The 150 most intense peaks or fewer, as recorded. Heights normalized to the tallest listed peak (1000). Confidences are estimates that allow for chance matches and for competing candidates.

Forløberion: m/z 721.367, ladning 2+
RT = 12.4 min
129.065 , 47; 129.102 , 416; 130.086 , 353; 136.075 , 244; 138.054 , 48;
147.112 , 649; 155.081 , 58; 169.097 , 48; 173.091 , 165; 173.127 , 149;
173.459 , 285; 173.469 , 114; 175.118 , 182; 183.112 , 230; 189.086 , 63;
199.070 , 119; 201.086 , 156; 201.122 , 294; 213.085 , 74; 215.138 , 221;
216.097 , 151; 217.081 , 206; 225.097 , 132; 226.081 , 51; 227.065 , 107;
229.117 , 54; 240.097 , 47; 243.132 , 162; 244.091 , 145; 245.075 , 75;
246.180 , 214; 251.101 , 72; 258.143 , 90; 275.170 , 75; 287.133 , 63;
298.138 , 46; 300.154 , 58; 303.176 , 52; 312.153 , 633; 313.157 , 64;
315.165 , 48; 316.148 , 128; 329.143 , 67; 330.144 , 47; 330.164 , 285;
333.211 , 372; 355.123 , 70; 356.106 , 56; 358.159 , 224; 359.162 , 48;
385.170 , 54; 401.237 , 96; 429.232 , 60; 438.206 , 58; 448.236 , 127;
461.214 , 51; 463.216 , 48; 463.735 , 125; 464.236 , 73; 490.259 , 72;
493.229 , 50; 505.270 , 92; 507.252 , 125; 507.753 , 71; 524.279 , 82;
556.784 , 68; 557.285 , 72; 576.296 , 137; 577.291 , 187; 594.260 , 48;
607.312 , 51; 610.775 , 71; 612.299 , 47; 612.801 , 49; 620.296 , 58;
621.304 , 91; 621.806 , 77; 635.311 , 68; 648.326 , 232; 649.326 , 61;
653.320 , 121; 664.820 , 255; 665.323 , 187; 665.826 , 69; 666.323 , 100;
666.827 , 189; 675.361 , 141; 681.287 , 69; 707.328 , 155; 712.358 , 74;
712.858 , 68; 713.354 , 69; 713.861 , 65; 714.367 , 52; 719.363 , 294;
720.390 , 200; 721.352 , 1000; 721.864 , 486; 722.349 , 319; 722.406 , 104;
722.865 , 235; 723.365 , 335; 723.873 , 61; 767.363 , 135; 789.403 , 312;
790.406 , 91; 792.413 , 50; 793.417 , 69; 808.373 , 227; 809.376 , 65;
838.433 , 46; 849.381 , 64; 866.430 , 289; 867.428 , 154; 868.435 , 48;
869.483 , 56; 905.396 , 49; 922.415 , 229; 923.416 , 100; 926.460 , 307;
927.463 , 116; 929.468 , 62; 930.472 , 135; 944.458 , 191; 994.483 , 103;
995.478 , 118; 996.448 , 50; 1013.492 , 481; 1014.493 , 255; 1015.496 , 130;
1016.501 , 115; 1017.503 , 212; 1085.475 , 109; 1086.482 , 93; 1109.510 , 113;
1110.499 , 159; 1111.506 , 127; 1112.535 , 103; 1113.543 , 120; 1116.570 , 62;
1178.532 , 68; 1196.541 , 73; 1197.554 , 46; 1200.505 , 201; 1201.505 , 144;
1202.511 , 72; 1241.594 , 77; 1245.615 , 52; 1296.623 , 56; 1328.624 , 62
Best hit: ISEVSHNVQDSVK
Estimated confidence: 99%
Mods: none; Formula: C60H100N18O23; Calculated mass: 1440.7209 Da; Bond coverage: 12 of 12; Observed mass: 1440.719 Da; Residues whose order the peaks leave open: none
Fragment annotation:
129.102	y1-H2O
130.086	y1-NH3
147.112	y1
173.127	a2
183.112	b2-H2O
189.086	int. SE-CO
199.070	int. SE-H2O
201.122	b2
216.097	int. QD-CO
217.081	int. SE
225.097	int. SH
229.117	int. EV
244.091	int. QD
246.180	y2
298.138	int. SEV-H2O
312.153	b3-H2O
313.157	b3-H2O 13C
316.148	int. SEV
330.164	b3
333.211	y3
401.237	a4
429.232	b4
438.206	int. VSHN
448.236	y4
463.735	y8++
464.236	y8++ 13C
507.252	y9++
507.753	y9++ 13C
556.784	y10++
557.285	y10++ 13C
576.296	y5
612.299	y11-H2O++
612.801	y11-H2O++ 13C
621.304	y11++
621.806	y11++ 13C
635.311	b6-H2O
653.320	b6
664.820	y12++
665.323	y12++ 13C
665.826	y12++ 13C2
666.323	y12++ 13C3
675.361	y6
712.358	precursor-H2O++
712.858	precursor-H2O++ 13C
713.354	precursor-H2O++ 13C2
713.861	precursor-H2O++ 13C3
767.363	b7
789.403	y7
790.406	y7 13C
838.433	a8
866.430	b8
867.428	b8 13C
868.435	b8 13C2
926.460	y8
927.463	y8 13C
994.483	b9
995.478	y9-H2O
1013.492	y9
1014.493	y9 13C
1015.496	y9 13C2
1016.501	y9 13C3
1109.510	b10
1178.532	b11-H2O
1196.541	b11
1197.554	b11 13C
1241.594	y11
1328.624	y12

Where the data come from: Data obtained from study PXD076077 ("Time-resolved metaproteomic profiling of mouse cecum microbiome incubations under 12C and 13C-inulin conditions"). Proteolysis: trypsin. Recorded with HCD fragmentation (instrument: Orbitrap Fusion).